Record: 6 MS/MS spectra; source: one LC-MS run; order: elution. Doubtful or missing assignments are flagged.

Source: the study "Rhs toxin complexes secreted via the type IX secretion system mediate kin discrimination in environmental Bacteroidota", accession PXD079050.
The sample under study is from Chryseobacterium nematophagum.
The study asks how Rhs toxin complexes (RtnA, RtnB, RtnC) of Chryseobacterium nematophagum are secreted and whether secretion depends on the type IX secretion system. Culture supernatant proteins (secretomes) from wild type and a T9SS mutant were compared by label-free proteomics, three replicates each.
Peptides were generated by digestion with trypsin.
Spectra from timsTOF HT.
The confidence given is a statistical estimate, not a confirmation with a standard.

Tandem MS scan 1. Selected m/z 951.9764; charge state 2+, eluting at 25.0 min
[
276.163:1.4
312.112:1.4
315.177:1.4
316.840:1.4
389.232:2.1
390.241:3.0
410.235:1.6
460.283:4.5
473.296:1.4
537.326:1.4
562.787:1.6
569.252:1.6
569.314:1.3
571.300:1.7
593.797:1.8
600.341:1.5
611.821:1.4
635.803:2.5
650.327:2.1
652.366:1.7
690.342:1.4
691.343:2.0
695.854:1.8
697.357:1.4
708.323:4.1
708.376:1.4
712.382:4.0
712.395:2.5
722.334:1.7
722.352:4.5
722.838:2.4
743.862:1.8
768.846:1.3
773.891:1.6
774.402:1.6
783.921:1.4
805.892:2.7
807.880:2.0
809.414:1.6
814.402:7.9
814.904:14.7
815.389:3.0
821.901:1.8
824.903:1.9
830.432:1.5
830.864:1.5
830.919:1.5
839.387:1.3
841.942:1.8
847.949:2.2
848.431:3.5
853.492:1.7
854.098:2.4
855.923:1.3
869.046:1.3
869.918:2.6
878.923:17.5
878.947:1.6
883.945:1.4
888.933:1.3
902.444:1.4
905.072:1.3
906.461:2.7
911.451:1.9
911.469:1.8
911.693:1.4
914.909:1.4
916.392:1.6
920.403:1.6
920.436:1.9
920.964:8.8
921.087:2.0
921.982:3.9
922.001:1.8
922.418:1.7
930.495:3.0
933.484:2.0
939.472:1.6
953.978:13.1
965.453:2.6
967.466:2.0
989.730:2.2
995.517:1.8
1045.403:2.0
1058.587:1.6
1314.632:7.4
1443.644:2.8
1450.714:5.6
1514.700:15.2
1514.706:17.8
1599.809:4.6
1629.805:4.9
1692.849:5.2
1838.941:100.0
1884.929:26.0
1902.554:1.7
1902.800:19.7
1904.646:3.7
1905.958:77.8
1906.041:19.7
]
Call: HAVTRFPETM[Oxidation]QEALEK
Confidence in the match: 90%
PTMs: oxidation on M10 | Explained intensity: 20%
Interpreted peaks:
389.23: y3 +LEK
460.28: y4 +A
965.45: y8
712.40: b6
593.80: b10^2+
1314.63: b11 +Q
1443.64: b12 +E
722.33: b12^2+
1514.71: b13 +A
814.40: b14^2+ +L
878.92: b15^2+ +E
571.30: y5-H2O
1450.71: b13-CH4SO
805.89: b14-NH3^2+
1692.85: b15-CH4SO
869.92: b15-H2O^2+
722.84: b12^2+ isotope
814.90: b14^2+ isotope

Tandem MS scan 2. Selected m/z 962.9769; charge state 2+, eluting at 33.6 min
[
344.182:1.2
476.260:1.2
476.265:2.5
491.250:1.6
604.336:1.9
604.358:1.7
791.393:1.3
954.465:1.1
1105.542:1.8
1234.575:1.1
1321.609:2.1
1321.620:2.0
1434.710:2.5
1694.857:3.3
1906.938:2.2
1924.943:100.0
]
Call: TEIFISESNGGADKPGFR
Confidence in the match: 90%
PTMs: none | Explained intensity: 95%
Interpreted peaks:
476.26: y4
604.36: y5 +K
1105.54: y11
1234.58: y12 +E
1434.71: y14 +IS
791.39: y15^2+ +F
1694.86: y16 +I
344.18: b3 +TEI
491.25: b4 +F
604.34: b5 +I
1321.61: b13
954.47: parent-NH3^2+
1924.94: parent

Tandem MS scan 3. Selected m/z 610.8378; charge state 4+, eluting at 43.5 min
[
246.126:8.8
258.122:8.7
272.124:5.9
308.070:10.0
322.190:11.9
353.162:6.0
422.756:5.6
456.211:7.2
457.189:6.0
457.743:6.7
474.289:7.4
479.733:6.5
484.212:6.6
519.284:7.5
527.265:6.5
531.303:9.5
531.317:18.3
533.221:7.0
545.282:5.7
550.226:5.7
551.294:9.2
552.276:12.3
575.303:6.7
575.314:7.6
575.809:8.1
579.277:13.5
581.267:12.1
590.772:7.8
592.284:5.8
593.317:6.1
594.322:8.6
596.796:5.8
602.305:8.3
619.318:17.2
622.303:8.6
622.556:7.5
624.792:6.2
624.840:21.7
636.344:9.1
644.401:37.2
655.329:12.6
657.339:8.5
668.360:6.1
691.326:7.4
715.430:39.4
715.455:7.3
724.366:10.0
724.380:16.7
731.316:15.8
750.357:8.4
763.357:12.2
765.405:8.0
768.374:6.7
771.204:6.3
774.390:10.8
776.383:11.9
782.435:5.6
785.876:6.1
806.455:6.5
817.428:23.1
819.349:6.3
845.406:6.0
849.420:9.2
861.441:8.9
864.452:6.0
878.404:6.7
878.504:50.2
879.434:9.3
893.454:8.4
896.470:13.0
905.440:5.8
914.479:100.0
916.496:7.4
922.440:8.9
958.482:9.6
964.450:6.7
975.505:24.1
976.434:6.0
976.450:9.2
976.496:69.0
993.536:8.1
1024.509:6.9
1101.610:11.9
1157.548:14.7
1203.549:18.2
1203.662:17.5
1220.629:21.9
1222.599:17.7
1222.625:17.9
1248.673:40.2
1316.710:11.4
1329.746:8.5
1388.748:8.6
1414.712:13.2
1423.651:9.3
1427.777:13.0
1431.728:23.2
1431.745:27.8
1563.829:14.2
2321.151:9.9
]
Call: VKVNDHLQTNVSNIYAIGDVIK
Confidence in the match: 90%
PTMs: none | Explained intensity: 25%
Interpreted peaks:
474.29: y4
531.32: y5 +G
644.40: y6 +I
715.43: y7 +A
878.50: y8 +Y
806.46: b7
575.30: b10^2+ +QTN
1248.67: b11 +V
624.84: b11^2+
668.36: b12^2+ +S
765.41: b21^3+
1388.75: y13-NH3
916.50: b8-H2O
1431.73: b13-H2O
975.51: b18-NH3^2+
272.12: internal GDV
575.81: b10^2+ isotope

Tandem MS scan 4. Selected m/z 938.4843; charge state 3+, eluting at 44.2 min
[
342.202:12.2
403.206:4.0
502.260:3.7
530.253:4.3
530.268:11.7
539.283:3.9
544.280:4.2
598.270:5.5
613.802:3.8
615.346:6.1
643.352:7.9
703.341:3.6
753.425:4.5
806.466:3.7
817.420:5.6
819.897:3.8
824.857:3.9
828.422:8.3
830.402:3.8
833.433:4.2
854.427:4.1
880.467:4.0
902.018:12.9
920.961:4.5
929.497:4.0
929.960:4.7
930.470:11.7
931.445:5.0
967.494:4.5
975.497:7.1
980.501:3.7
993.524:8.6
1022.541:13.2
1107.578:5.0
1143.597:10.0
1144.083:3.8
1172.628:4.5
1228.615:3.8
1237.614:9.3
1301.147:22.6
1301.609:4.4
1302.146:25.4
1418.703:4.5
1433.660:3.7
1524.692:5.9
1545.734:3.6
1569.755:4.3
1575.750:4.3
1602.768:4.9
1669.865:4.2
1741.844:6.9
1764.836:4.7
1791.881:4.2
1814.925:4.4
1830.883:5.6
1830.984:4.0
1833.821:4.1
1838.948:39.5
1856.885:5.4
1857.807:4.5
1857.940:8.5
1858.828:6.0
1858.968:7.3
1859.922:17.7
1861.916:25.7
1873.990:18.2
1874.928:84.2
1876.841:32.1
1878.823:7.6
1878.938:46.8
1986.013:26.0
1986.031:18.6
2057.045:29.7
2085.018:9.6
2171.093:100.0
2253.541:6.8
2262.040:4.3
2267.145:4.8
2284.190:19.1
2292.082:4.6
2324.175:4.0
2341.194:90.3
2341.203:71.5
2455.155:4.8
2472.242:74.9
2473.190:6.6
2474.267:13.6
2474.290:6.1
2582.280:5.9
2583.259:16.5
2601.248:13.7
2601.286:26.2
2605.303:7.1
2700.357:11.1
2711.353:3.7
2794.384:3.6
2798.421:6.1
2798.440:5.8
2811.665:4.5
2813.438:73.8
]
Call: LVEMGINAFPADEYKITDTTESIKK
Confidence in the match: 99%
PTMs: none | Explained intensity: 53%
Interpreted peaks:
806.47: y7
1022.54: y9 +TD
1838.95: y16
1986.01: y17 +F
993.52: y17^2+
2057.05: y18 +A
2171.09: y19 +N
2284.19: y20 +I
2341.19: y21 +G
2472.24: y22 +M
2601.29: y23 +E
1301.15: y23^2+
2700.36: y24 +V
342.20: b3 +LVE
530.27: b5 +MG
643.35: b6 +I
828.42: b8 +NA
975.50: b9 +F
1143.60: b11 +PA
2267.15: y20-NH3
2324.18: y21-NH3
2583.26: y23-H2O
1874.93: b17-H2O
2813.44: parent

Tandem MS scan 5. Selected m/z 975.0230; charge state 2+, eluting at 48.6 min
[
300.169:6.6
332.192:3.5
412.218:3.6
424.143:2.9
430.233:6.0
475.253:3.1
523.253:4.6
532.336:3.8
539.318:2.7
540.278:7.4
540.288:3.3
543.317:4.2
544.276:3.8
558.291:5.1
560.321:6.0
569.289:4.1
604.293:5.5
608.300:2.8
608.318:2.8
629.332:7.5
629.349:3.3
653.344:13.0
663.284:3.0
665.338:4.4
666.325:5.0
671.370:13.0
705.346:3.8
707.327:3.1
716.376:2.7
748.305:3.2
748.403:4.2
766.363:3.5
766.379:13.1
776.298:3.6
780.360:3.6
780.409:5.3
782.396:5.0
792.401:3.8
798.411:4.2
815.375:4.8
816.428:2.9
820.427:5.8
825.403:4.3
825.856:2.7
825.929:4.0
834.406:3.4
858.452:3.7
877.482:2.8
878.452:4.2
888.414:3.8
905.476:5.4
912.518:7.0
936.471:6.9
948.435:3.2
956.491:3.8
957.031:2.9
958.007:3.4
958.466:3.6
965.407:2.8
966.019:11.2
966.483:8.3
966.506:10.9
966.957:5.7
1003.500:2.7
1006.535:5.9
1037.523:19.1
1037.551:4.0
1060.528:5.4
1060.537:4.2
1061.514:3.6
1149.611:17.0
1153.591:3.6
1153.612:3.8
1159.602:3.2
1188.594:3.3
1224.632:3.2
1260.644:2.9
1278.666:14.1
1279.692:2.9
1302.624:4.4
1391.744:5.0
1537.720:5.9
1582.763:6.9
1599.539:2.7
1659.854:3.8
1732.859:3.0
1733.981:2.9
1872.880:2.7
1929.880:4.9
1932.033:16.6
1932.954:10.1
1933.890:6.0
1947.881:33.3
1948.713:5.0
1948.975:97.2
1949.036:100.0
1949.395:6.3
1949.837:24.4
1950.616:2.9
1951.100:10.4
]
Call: QSLTQIQITGITGFEGGAK
Confidence in the match: 99%
PTMs: none | Explained intensity: 32%
Interpreted peaks:
332.19: y4
608.30: y6 +FE
665.34: y7 +G
766.38: y8 +T
936.47: y10 +GI
1037.52: y11 +T
1278.67: y13 +QI
1391.74: y14 +I
430.23: b4
558.29: b5 +Q
671.37: b6 +I
912.52: b8 +QI
1260.64: y13-H2O
412.22: b4-H2O
540.28: b5-H2O
782.40: b7-NH3
966.02: parent-H2O^2+
966.51: parent-NH3^2+
1949.04: parent
Further peaks fit a co-eluting peptide: WLLFSNQNIQTEEQAK, charge 2, m/z 974.99; its peaks: b2 300.17, y4 475.25, b4 560.32, y5 604.29, b8 1003.50, y9 1060.53, y11 1302.62

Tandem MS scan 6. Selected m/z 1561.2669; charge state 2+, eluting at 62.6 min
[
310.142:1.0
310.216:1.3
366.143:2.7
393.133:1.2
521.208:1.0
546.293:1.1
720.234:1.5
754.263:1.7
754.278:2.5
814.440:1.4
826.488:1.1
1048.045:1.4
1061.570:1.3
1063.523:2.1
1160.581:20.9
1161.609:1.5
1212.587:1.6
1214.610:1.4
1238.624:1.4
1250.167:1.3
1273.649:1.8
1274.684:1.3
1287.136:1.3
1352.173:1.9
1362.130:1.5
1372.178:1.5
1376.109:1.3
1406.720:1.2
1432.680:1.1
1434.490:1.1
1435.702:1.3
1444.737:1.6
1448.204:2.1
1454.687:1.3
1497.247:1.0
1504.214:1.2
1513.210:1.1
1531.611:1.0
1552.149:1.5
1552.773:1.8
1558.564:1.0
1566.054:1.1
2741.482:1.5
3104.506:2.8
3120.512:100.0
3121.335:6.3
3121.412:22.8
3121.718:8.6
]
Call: EAM[Oxidation]NEYPASAVIENSLIIPPC[Carbamidomethyl]FIGENVK
Confidence in the match: 60%
Interpreted peaks:
546.29: y5
1063.52: y9
1160.58: y10 +P
1273.65: y11 +I
754.28: b6
1552.77: parent-NH3^2+